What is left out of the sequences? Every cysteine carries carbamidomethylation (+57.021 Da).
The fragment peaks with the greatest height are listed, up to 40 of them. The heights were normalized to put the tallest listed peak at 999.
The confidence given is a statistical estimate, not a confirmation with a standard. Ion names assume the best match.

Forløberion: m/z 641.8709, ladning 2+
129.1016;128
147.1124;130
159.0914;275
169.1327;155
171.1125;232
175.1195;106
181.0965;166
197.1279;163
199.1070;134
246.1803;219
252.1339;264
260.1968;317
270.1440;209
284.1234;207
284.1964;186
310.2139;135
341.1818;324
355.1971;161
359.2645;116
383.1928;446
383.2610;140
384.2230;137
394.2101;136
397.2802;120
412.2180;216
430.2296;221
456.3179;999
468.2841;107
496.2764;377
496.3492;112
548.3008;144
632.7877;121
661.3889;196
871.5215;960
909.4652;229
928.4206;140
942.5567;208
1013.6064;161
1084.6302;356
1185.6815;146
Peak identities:
- 129.10: y1-H2O
- 147.11: y1
- 171.11: a2
- 181.10: b2-H2O
- 199.11: b2
- 252.13: b3-H2O
- 270.14: b3
- 341.18: b4
- 384.22: a5
- 394.21: b5-H2O
- 412.22: b5
- 548.30: y5
- 661.39: y6
- 871.52: y8
- 942.56: y9
- 1013.61: y10
- 1084.63: y11
- 1185.68: y12
Top hit: PTAAAPIISSVQK, probability 0.98
Chemical formula: C57H99N15O18
Calculated monoisotopic mass: 1281.7293 Da
Intensity explained: 46%
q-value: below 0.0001
Source protein: Polyphosphoinositide phosphatase (FIG4, Q92562)
Residues: 2-14
Protein's organism: Homo sapiens

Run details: Sample species: Homo sapiens. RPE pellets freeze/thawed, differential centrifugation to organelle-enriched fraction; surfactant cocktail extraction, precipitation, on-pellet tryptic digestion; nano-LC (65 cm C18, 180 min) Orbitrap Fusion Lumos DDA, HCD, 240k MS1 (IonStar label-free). The sample: material: retinal pigment epithelium, organelle-enriched fraction; clinical group: no AMD (Minnesota Grading System stage 1). Protease: trypsin. Instrument: Orbitrap Fusion Lumos.